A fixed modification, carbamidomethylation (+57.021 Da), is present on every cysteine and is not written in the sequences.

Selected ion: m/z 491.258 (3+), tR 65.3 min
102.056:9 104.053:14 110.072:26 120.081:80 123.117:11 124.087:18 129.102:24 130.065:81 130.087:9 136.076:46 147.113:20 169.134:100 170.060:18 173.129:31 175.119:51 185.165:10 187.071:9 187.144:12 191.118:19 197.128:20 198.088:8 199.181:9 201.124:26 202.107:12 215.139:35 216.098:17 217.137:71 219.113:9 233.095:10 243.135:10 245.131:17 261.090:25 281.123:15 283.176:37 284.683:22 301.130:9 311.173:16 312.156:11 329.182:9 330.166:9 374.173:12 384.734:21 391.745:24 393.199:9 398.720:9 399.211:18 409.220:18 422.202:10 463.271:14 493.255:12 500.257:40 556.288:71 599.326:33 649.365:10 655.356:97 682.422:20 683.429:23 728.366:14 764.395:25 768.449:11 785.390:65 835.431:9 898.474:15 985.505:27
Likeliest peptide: LMELSLGEVTSHR (0.99)
Modifications: none; Formula: C62H106N18O21S; Explained intensity: 28%; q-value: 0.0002; Stretches of unproven order: L1-M2, S11-H12
Assignments:
imm(E) 102.056
imm(M) 104.053
imm(H) 110.072
y1+ 175.119
a2+ 217.137
b2+ 245.131
int ELS-H2O 312.156
int ELS 330.166
b3+ 374.173
y7++ 393.199
y3+ 399.211
y9++ 493.255
y4+ 500.257
y5+ 599.326
y6+ 728.366
y7+ 785.390
y8+ 898.474
y9+ 985.505

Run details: Digestion of the proteins employed trypsin. Instrument: Q Exactive HF-X; fragmentation: HCD.